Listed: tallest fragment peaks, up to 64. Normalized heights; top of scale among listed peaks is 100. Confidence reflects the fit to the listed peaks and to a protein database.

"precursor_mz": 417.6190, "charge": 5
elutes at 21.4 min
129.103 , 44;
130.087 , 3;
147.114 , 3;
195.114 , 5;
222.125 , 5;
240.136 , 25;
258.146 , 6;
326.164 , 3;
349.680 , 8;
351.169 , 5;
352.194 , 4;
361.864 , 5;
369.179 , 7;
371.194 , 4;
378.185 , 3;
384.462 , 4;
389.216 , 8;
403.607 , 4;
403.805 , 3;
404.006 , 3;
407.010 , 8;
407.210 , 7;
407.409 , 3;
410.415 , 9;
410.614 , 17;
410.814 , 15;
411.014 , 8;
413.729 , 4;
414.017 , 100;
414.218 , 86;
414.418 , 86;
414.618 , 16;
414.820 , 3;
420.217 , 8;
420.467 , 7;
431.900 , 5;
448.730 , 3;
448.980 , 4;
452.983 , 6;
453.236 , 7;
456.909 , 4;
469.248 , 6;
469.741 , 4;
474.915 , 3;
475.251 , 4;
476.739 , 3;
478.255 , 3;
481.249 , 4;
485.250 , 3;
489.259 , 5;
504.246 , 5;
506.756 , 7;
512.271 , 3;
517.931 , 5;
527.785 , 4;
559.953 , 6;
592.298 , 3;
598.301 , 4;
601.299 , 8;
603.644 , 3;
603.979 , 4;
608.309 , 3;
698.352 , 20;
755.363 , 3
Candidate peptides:
1. EKEKEEEKVEKPPDNQK (99%)
Molecular formula: C88H146N24O34
Calculated mass: 2083.0433 Da
Precursor error: +7.3 ppm
Explained intensity: 72%
Bonds covered: 10 of 16
Protein: THO complex subunit 2 (THOC2, Q8NI27)
Taxon: Homo sapiens
Neutral mass: 2083.059 Da
Marked peaks:
ion	m/z
p-H2O^5	414.017
p-NH3^5 isotope	414.418
p-NH3^5	414.218
y1-H2O	129.103
b2-H2O	240.136
y6	698.352
p-NH3^5 2nd isotope	414.618
y3	389.216
y6++	349.680
y5	601.299
b10+++	420.217
b8-H2O++	506.756
b3-H2O	369.179
y8-H2O++	469.248
b2	258.146
y3++	195.114
y4	504.246
y7++	413.729
y9++	527.785
b15+++	603.979
y9+++	352.194
y8-NH3++	469.741
b6-H2O	755.363
y1	147.114
y1-NH3	130.087
y8++	478.255
b6-H2O++	378.185
p-NH3^5 3rd isotope	414.820

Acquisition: Organism of origin: Homo sapiens. Proteins were digested with trypsin. Peptides were fragmented with HCD.